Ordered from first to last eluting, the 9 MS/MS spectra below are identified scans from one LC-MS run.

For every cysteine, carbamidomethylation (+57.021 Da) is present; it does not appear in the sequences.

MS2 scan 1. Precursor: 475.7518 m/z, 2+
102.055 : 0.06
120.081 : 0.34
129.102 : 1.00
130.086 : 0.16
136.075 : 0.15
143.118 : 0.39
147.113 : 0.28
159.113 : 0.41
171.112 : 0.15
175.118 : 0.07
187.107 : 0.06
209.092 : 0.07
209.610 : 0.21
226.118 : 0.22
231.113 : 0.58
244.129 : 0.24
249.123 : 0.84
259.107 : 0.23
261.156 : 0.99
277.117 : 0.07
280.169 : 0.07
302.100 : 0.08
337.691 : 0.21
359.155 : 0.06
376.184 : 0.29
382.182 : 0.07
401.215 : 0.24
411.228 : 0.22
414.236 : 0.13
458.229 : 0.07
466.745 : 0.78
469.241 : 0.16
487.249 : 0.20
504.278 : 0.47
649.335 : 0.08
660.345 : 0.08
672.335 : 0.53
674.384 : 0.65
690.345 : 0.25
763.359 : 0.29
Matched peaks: 147.113 y1+, 261.156 y2+, 376.184 y3+, 504.278 y4+, 674.384 y6+, 337.691 y6++, 411.228 y7++, 277.117 b2+, 690.345 b6+, 129.102 y1-H2O+, 130.086 y1-NH3+, 244.129 y2-NH3+, 359.155 y3-NH3+, 487.249 y4-NH3+, 259.107 b2-H2O+, 672.335 b6-H2O+, 102.055 a1+, 249.123 a2+, 466.745 prec-H2O++, 143.118 int. GI-CO, 171.112 int. GI, 414.236 int. GIKD, 120.081 Imm-F
Peptide: EFGIKDNK
Certainty: very high, 99%

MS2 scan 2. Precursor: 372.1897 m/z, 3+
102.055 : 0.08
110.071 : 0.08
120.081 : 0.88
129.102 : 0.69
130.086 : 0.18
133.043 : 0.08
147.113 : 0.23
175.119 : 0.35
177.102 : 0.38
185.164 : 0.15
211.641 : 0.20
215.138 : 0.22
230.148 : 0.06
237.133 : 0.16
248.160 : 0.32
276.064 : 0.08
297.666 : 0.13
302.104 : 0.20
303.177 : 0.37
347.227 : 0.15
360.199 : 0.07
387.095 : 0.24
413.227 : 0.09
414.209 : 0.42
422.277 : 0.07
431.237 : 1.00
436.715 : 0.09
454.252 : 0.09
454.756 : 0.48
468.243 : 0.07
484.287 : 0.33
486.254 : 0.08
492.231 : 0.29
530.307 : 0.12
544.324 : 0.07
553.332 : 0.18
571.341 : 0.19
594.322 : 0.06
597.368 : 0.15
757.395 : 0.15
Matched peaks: 147.113 y1+, 248.160 y2+, 347.227 y3+, 484.287 y4+, 597.368 y5+, 757.395 y6+, 436.715 y7++, 129.102 y1-H2O+, 130.086 y1-NH3+, 230.148 y2-H2O+, 492.231 y8-H2O++, 215.138 a2+, 102.055 Imm-E, 110.071 Imm-H, 133.043 Imm-C(cam)
Peptide: IEDCIHVTK
Certainty: very high, 99%

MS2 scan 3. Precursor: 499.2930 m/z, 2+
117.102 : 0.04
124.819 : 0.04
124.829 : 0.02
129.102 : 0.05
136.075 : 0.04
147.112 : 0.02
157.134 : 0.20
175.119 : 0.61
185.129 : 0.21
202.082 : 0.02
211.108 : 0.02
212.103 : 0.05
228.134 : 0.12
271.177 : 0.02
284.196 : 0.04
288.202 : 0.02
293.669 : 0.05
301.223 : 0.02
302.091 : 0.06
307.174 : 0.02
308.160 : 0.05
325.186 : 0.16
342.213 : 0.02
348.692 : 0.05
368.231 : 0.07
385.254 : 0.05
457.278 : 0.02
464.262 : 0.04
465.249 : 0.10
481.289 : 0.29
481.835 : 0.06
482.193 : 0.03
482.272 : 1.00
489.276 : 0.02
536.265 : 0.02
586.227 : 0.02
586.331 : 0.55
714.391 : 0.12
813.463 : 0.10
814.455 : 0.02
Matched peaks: 175.119 y1+, 288.202 y2+, 489.276 y5+, 586.331 y6+, 293.669 y6++, 714.391 y7+, 813.463 y8+, 185.129 b2+, 284.196 b3+, 271.177 y2-NH3+, 348.692 y7-H2O++, 157.134 a2+, 202.082 int. GGS, 212.103 int. PGG, 228.134 int. VQ, 325.186 int. VQP
Peptide: AIVQPGGSIR
Certainty: very high, 99%

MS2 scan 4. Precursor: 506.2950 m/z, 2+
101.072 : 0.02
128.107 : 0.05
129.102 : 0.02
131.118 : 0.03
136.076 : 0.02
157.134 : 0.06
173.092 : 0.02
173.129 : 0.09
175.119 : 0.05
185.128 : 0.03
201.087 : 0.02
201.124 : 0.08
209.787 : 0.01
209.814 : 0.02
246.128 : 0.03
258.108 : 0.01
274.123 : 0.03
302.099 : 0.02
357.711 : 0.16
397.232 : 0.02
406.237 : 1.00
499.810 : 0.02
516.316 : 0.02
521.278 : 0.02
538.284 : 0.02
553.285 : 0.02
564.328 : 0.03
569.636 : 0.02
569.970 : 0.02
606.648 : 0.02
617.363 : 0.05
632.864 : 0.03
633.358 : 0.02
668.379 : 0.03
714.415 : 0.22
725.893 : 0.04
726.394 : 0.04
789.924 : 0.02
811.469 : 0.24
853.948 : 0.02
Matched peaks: 175.119 y1+, 516.316 y4+, 617.363 y5+, 714.415 y6+, 357.711 y6++, 811.469 y7+, 406.237 y7++, 201.124 b2+, 397.232 y7-H2O++, 173.129 a2+, 538.284 int. PPTEI
Peptide: VTPPTEIVR
Certainty: very high, 99%

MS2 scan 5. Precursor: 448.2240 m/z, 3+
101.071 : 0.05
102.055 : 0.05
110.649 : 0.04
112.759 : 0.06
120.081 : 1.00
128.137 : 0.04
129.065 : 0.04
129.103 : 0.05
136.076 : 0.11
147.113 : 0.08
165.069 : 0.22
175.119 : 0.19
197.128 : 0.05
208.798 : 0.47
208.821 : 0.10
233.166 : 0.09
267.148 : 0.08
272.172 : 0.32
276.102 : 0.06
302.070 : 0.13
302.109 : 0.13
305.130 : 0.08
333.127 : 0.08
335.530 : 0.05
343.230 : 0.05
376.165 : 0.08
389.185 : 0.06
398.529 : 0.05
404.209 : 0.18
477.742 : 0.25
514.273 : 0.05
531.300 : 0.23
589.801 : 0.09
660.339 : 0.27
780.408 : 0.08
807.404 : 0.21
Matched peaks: 175.119 y1+, 531.300 y4+, 660.339 y5+, 807.404 y6+, 404.209 y6++, 477.742 y7++, 276.102 b2+, 389.185 b3+, 514.273 y4-NH3+, 589.801 y9-NH3++, 101.071 Imm-Q, 102.055 Imm-E, 120.081 Imm-F
Peptide: M[+15.9949]QLFFENNKR
Certainty: very high, 99%

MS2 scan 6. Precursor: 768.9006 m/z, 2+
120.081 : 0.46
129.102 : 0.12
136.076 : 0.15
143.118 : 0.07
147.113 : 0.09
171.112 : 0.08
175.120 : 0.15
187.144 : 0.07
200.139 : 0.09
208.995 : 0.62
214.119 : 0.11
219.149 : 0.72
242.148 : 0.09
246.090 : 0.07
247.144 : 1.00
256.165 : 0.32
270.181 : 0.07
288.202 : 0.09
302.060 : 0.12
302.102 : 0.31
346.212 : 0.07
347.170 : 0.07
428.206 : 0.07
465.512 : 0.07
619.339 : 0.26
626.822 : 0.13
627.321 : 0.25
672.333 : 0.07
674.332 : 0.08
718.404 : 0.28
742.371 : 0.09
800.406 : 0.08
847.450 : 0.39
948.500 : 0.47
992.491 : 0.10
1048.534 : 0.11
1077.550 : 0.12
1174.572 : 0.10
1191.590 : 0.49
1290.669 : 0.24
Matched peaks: 175.120 y1+, 288.202 y2+, 619.339 y5+, 718.404 y6+, 847.450 y7+, 948.500 y8+, 1077.550 y9+, 1191.590 y10+, 1290.669 y11+, 247.144 b2+, 346.212 b3+, 1174.572 y10-NH3+, 672.333 b6-H2O+, 219.149 a2+, 214.119 int. VN, 120.081 Imm-F
Peptide: VFVNETEVTTEIR
Certainty: very high, 99%

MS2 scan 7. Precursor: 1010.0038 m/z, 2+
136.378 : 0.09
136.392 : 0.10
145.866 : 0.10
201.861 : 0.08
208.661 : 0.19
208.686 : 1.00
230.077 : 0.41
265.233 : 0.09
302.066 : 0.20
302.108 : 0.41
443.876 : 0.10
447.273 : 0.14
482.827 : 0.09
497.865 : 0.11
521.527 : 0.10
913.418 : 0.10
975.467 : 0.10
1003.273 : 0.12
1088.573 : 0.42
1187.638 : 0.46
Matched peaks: 447.273 y4+, 1088.573 y10+, 1187.638 y11+, 230.077 b2+, 913.418 b9-H2O+
Peptide: DNVTDTSVVLNDALDSGKR
Certainty: high, 90%

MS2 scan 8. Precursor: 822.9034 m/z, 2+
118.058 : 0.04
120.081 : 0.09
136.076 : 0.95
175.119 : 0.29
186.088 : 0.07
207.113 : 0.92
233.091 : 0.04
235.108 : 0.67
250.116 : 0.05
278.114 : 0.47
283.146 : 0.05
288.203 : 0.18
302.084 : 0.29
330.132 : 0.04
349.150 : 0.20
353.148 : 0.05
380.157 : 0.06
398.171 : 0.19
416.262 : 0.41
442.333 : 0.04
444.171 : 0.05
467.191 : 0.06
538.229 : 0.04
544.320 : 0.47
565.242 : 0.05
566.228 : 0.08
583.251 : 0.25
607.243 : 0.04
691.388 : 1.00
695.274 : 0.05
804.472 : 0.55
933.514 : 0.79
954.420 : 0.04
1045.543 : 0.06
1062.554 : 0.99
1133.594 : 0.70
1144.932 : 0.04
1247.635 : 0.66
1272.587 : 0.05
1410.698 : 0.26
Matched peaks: 175.119 y1+, 288.203 y2+, 416.262 y3+, 544.320 y4+, 691.388 y5+, 804.472 y6+, 933.514 y7+, 1062.554 y8+, 1133.594 y9+, 1247.635 y10+, 1410.698 y11+, 235.108 b2+, 398.171 b3+, 583.251 b5+, 954.420 b8+, 380.157 b3-H2O+, 565.242 b5-H2O+, 566.228 b5-NH3+, 207.113 a2+, 186.088 int. NA, 250.116 int. YN-CO, 278.114 int. YN, 330.132 int. AEE, 349.150 int. YNA, 444.171 int. NAEE, 120.081 Imm-F, 136.076 Imm-Y
Peptide: SFYNAEEIFQQLR
Certainty: very high, 99%

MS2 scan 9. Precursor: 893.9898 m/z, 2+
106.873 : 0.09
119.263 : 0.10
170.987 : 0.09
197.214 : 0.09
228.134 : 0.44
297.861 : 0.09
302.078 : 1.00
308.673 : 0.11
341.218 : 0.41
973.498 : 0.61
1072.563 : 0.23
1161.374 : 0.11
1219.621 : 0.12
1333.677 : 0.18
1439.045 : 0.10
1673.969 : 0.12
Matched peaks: 973.498 y9+, 1072.563 y10+, 1219.621 y11+, 1333.677 y12+, 228.134 b2+, 341.218 b3+
Peptide: LNLLNFVGEADVNQIK
Certainty: high, 90%

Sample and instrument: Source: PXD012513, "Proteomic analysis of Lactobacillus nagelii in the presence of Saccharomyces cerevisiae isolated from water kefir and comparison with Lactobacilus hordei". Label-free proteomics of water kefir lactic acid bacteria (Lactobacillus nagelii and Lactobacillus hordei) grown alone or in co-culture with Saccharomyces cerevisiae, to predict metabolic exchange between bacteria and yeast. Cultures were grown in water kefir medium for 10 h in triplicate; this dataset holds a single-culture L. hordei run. Cultures TCA-precipitated, acetone washed, urea lysis with glass-bead disruption, DTT reduction, chloroacetamide alkylation, trypsin digestion, C18 desalting; nanoLC C18 120 min gradient on Q Exactive HF, data-dependent HCD, label-free. Experimental condition: organism: Liquorilactobacillus hordei; strain: TMW 1.1822; material: whole culture cells; treatment: none (single culture); time: 10 hour; medium: water kefir medium. Proteolysis was carried out with trypsin. Instrument and fragmentation method: Q Exactive HF, HCD.